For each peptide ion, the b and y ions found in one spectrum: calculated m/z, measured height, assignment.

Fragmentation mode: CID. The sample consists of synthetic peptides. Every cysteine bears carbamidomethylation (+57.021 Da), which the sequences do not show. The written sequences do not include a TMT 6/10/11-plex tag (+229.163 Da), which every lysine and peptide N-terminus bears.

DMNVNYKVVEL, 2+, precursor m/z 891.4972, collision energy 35
```
(345.197,150) <b1>
(459.281,10) <y4>
(476.238,40) <b2>
(590.281,140) <b3>
(653.882,20) <y9^2>
(662.360,719) <b7^2>
(689.349,120) <b4>
(711.894,929) <b8^2>
(719.402,50) <y10^2>
(761.429,979) <b9^2>
(803.392,140) <b5>
(816.539,140) <y5>
(825.950,999) <b10^2>
(966.455,80) <b6>
(979.603,70) <y6>
(1093.646,160) <y7>
(1192.714,40) <y8>
(1306.757,60) <y9>
(1323.713,30) <b7>
(1422.781,30) <b8>
(1437.797,80) <y10>
(1521.850,10) <b9>
```

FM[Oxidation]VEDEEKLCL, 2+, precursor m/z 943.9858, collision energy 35
```
(762.474,500) <y4>
(798.423,999) <b9^2>
(867.412,500) <b5>
(878.439,999) <b10^2>
(1020.560,999) <y6>
```

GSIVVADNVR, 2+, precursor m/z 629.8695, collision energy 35
```
(274.187,30) <y2>
(287.192,40) <b1>
(337.185,20) <y6^2>
(374.224,90) <b2>
(388.230,669) <y3>
(443.261,10) <y8^2>
(486.777,50) <y9^2>
(487.308,210) <b3>
(503.257,50) <y4>
(574.294,90) <y5>
(586.376,490) <b4>
(673.363,150) <y6>
(685.445,360) <b5>
(756.482,180) <b6>
(772.431,210) <y7>
(871.509,999) <b7>
(885.515,100) <y8>
(972.547,80) <y9>
(985.552,170) <b8>
(1084.620,100) <b9>
```

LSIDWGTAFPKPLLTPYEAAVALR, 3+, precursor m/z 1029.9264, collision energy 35
```
(343.254,70) <b1>
(359.240,10) <y3>
(430.286,60) <b2>
(529.346,10) <y5>
(543.370,60) <b3>
(600.383,80) <y6>
(602.340,40) <y11^2>
(658.397,589) <b4>
(729.425,20) <y7>
(837.985,789) <b11^2>
(844.477,70) <b5>
(886.038,20) <y14^2>
(886.511,30) <b12^2>
(892.489,10) <y8>
(901.498,80) <b6>
(934.564,999) <y15^2>
(943.053,200) <b13^2>
(989.541,300) <y9>
(999.595,260) <b14^2>
(1002.546,140) <b7>
(1008.098,350) <y16^2>
(1043.617,30) <y17^2>
(1050.119,110) <b15^2>
(1073.583,190) <b8>
(1090.589,190) <y10>
(1094.141,70) <y18^2>
(1122.651,130) <y19^2>
(1180.177,20) <b17^2>
(1203.673,120) <y11>
(1215.691,490) <y20^2>
(1220.651,350) <b9>
(1244.698,70) <b18^2>
(1273.204,140) <y21^2>
(1280.217,30) <b19^2>
(1315.735,70) <b20^2>
(1316.757,40) <y12>
(1317.704,20) <b10>
(1329.746,60) <y22^2>
(1365.270,70) <b21^2>
(1373.262,170) <y23^2>
(1400.788,60) <b22^2>
(1413.810,619) <y13>
(1457.330,110) <b23^2>
(1674.962,20) <b11>
(1771.068,20) <y14>
(1772.015,10) <b12>
(1868.121,110) <y15>
```

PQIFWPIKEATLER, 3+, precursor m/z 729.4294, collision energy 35
```
(455.282,230) <b2>
(568.366,384) <b3>
(589.330,230) <y5>
(643.388,307) <y9^2>
(715.434,615) <b4>
(718.373,77) <y6>
(736.427,77) <y10^2>
(799.479,461) <b9^2>
(809.961,230) <y11^2>
(834.997,154) <b10^2>
(866.503,154) <y12^2>
(885.521,230) <b11^2>
(901.513,230) <b5>
(942.063,154) <b12^2>
(1006.585,999) <b13^2>
(1285.768,154) <y9>
```

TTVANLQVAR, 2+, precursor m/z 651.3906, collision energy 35
```
(246.156,60) <y2>
(331.218,400) <b1>
(345.224,80) <y3>
(386.227,40) <y7^2>
(432.266,240) <b2>
(473.283,160) <y4>
(486.285,60) <y9^2>
(531.334,579) <b3>
(586.367,300) <y5>
(602.371,539) <b4>
(700.410,380) <y6>
(716.414,819) <b5>
(771.447,879) <y7>
(829.498,460) <b6>
(870.516,639) <y8>
(957.557,559) <b7>
(971.563,999) <y9>
(1056.625,400) <b8>
(1127.662,819) <b9>
```